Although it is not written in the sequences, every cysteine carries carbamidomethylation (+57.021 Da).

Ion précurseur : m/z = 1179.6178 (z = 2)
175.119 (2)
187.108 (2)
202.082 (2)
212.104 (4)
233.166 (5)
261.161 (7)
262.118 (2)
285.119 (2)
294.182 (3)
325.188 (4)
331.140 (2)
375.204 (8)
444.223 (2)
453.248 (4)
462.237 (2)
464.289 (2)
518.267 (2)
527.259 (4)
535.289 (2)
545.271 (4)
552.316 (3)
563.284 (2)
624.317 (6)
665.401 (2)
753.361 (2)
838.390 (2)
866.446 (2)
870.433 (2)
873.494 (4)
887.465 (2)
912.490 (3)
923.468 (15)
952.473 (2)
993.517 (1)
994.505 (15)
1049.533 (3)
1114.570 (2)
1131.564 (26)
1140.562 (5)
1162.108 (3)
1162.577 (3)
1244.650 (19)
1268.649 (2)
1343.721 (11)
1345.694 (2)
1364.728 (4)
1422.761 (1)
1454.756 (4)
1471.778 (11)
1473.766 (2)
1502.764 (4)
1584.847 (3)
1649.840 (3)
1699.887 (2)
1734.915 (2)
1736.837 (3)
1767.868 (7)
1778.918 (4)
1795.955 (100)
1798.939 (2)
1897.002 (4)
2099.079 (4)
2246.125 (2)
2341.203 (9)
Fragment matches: internal NS 202.082, internal PN 212.104, a2 233.166, b2 261.161, internal FN 262.118, y2 294.182, internal PNI 325.188, b3 375.204, b4-H2O 444.223, internal PNIQ 453.248, b4 462.237, y4 464.289, a5 535.289, b5-H2O 545.271, internal PNIQV 552.316, b5 563.284, y5 624.317, internal PNIQVI 665.401, y6 753.361, y7 866.446, b8-NH3 870.433, b8 887.465, y8 923.468, y9 994.505, y10 1131.564, y11 1244.650, y12 1343.721, b12 1364.728, y13-NH3 1454.756, y13 1471.778, y14 1584.847, b16 1734.915, y16-NH3 1778.918, y16 1795.955, y17 1897.002
Peptide call: LFNSTPNIQVIHAGLECGLFK (prob. 0.99)
Mods: only the fixed ones; Molecular formula: C107H168N28O30S; Monoisotopic mass: 2357.2202 Da; Error: +0.4 ppm; Intensity explained: 77%; Order taken from the database: L1-F2, P6-N7, G18-L19, F20-K21

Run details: Organism: Enterobacter cloacae. Experimental condition: strain: ATCC 23355; material: cell lysate; extract: streptavidin enrichment of click-labelled proteins. Proteins were proteolysed with trypsin. Instrument | Q Exactive Plus. These are deconvoluted peaks, so an ion of higher charge, the precursor included, can appear at its 1+ m/z.